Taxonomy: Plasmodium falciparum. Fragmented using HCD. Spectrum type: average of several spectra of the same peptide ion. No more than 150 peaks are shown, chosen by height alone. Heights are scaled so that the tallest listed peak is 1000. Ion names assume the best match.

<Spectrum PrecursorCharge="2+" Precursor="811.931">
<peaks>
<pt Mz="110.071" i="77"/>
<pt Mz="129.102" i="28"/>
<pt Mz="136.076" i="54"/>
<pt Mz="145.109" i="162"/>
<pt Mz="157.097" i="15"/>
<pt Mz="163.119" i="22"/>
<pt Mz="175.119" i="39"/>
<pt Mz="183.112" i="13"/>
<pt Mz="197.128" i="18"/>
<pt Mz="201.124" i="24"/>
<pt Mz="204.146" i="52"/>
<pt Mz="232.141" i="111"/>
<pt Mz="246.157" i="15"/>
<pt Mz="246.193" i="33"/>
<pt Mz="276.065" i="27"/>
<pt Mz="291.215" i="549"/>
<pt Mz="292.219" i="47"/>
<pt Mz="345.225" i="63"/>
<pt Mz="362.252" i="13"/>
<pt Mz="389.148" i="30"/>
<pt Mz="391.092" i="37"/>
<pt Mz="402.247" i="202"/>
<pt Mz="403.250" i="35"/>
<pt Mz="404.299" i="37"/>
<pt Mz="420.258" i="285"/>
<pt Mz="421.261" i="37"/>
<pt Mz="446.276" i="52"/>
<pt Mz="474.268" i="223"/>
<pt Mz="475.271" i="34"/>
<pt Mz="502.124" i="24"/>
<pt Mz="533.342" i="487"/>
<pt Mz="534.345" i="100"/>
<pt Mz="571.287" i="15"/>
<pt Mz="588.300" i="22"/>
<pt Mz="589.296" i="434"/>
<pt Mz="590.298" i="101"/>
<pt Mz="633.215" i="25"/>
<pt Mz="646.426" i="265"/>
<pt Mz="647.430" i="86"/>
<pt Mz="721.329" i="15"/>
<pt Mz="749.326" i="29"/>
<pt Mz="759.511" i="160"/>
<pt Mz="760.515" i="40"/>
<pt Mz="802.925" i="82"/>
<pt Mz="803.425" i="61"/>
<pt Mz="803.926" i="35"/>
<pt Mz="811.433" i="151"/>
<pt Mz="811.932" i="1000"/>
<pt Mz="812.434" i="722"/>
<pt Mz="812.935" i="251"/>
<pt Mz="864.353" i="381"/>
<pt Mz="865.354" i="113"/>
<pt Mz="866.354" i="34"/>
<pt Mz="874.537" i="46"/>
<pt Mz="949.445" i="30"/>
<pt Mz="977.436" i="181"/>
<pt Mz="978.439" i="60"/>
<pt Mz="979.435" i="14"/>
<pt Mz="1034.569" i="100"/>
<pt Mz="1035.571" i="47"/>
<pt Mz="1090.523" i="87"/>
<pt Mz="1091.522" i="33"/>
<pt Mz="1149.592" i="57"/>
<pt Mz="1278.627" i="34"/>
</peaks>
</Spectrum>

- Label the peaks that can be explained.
  291.215 = y1+ +K(itraq4) | 420.258 = y2+ +E | 533.342 = y3+ +L | 646.426 = y4+ +I | 759.511 = y5+ +I | 874.537 = y6+ +D | 1034.569 = y7+ +C(cam) | 1149.592 = y8+ +D | 1278.627 = y9+ +E | 232.141 = b1+ +(itraq4)-S | 345.225 = b2+ +L | 474.268 = b3+ +E | 589.296 = b4+ +D | 749.326 = b5+ +C(cam) | 864.353 = b6+ +D | 977.436 = b7+ +I | 1090.523 = b8+ +I | 402.247 = y2-H2O+ | 571.287 = b4-H2O+ | 204.146 = a1+ | 446.276 = a3+ | 721.329 = a5+ | 949.445 = a7+ | 802.925 = prec-H2O++ | 811.932 = prec++ | 276.065 = internal-DC(cam) | 389.148 = internal-C(cam)DI | 391.092 = internal-DC(cam)D | 145.109 = intact tag | 292.219 = y1+ 13C | 403.250 = y2-H2O+ 13C | 421.261 = y2+ 13C | 475.271 = b3+ 13C | 534.345 = y3+ 13C | 590.298 = b4+ 13C | 647.430 = y4+ 13C | 760.515 = y5+ 13C | 803.425 = prec-H2O++ 13C | 803.926 = prec-H2O++ 13C2 | 812.434 = prec++ 13C | 812.935 = prec++ 13C2 | 865.354 = b6+ 13C | 866.354 = b6+ 13C2 | 978.439 = b7+ 13C | 979.435 = b7+ 13C2 | 1035.571 = y7+ 13C | 1091.522 = b8+ 13C

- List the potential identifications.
  #1 (itraq4)-SLEDC(cam)DIILEK(itraq4): 99%